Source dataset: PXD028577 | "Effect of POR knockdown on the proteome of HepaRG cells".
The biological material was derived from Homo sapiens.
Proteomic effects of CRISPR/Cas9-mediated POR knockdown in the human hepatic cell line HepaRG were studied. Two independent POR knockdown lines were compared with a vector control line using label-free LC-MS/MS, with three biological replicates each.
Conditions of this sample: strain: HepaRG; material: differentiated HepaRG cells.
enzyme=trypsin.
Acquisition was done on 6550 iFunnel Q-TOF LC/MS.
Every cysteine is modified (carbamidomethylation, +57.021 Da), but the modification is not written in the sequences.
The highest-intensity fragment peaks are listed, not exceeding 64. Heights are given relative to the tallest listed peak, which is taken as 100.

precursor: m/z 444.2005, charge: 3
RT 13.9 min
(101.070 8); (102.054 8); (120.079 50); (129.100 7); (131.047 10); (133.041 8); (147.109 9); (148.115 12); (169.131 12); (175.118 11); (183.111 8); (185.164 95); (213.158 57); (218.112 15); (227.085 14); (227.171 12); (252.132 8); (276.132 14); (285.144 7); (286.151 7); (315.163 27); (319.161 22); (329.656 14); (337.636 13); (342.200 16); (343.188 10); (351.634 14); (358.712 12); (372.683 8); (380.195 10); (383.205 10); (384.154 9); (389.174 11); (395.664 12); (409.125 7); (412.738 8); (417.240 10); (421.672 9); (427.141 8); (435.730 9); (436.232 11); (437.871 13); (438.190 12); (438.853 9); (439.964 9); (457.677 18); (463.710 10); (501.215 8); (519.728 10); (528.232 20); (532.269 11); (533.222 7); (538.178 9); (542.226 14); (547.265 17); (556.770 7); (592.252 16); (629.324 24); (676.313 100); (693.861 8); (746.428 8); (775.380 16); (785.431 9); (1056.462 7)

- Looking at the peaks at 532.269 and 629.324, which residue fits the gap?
  Spacing 97.055 -> proline (P), residue mass 97.053.

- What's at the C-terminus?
  Arginine, i.e. R.

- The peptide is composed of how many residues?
  Number of residues: 10.

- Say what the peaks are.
  175.12 -> y1 +R, 417.24 -> y3 +LE, 532.27 -> y4 +D, 629.32 -> y5 +P, 315.16 -> y5++, 463.71 -> y7++ +HC, 528.23 -> y8++ +E, 592.25 -> y9++ +Q, 276.13 -> b2 +FQ, 542.23 -> b4 +EH, 351.63 -> b5++ +C, 457.68 -> b7++ +PD, 286.15 -> y2-H2O, 519.73 -> y8-NH3++, 438.19 -> precursor-H2O+++, 101.07 -> imm Q, 102.05 -> imm E, 120.08 -> imm F, 133.04 -> imm C(cam)

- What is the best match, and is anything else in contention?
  {"FQEHCPDLER": "99%"}

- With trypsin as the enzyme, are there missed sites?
  The peptide contains none.

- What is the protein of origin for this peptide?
  Periplakin (PPL, O60437), residues 690 to 699.